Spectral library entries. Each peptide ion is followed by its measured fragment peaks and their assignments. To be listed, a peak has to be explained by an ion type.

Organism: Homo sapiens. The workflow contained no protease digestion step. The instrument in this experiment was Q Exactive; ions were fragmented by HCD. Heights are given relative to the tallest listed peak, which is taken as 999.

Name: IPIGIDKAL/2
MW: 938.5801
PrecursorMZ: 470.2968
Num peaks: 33
132.10 132 y1
171.11 39 internal IG
183.15 736 a2
203.14 72 y2
211.14 451 b2
244.13 150 internal DK
268.17 55 internal PIG
286.14 16 internal GID
315.17 29 internal DKA
324.23 27 b3
331.23 78 y3
353.25 45 a4
357.21 40 internal IDK
365.23 12 y7++
381.25 62 b4
399.22 36 internal IGID
404.75 55 b8++
413.75 999 y8++
428.25 13 y4-H2O
446.26 91 y4
466.34 14 a5
494.33 13 b5
496.28 66 internal PIGID
559.35 34 y5
598.35 135 y6-H2O
609.36 26 b6
616.37 583 y6
624.37 62 internal PIGIDK
711.44 20 y7-H2O
729.45 268 y7
737.45 29 b7
808.49 29 b8
826.50 204 y8
Chance of being right: 99%

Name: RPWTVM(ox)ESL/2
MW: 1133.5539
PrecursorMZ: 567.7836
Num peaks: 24
132.10 672 y1
201.12 182 y2-H2O
219.13 606 y2
254.16 271 b2
330.17 83 y3-H2O
346.11 95 internal M(ox)ES-H2O
364.12 86 internal M(ox)ES
394.20 379 b6++
440.24 161 b3
458.72 127 b7++
502.23 108 b8++
523.28 117 b4-H2O
535.78 118 p-CH4SO++
541.29 232 b4
612.36 284 a5
640.36 999 b5
723.39 177 b6-CH4SO
787.39 670 b6
852.43 199 b7-CH4SO
888.43 217 a7
916.43 646 b7
939.47 81 b8-CH4SO
985.45 111 b8-H2O
1003.46 267 b8
Chance of being right: 99%